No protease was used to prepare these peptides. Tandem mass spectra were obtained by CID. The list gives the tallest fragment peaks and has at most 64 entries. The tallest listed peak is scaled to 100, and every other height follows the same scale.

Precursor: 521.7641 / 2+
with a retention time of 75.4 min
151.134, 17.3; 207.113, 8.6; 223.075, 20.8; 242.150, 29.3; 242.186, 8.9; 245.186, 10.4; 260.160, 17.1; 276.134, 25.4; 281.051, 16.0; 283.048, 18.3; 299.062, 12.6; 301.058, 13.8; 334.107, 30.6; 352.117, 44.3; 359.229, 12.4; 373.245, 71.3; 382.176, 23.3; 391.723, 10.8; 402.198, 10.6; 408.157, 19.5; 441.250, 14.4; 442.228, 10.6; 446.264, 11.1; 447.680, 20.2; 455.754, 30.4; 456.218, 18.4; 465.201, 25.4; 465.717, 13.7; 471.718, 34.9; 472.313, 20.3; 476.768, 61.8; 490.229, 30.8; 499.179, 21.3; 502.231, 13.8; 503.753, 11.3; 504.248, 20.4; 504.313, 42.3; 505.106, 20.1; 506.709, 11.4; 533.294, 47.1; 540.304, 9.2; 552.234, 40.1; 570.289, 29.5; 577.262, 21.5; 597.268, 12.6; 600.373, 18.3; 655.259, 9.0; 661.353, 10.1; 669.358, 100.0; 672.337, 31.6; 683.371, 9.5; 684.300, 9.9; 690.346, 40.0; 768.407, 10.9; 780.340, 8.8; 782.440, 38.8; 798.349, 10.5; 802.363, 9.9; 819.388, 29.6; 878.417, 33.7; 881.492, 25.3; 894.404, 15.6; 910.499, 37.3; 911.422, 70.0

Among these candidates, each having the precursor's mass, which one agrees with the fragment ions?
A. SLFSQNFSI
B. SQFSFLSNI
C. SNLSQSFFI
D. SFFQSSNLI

SFFQSSNLI, candidate D. The number of matched b and y ions is 1 for A, 3 for B, 2 for C and 10 for D.

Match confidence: high, 98%
Peak annotations: 207.113 is a2, 245.186 is y2, 359.229 is y3, 382.176 is b3, 446.264 is y4, 533.294 is y5, 597.268 is b5, 661.353 is y6, 684.300 is b6, 780.340 is b7-H2O, 798.349 is b7, 894.404 is b8-NH3, 911.422 is b8
Another precursor seems to contribute: AELQQVLQL [z=2] - 260.160 is y2, 373.245 is y3, 442.228 is b4, 472.313 is y4, 570.289 is b5, 600.373 is y5, 669.358 is b6, 782.440 is b7, 910.499 is b8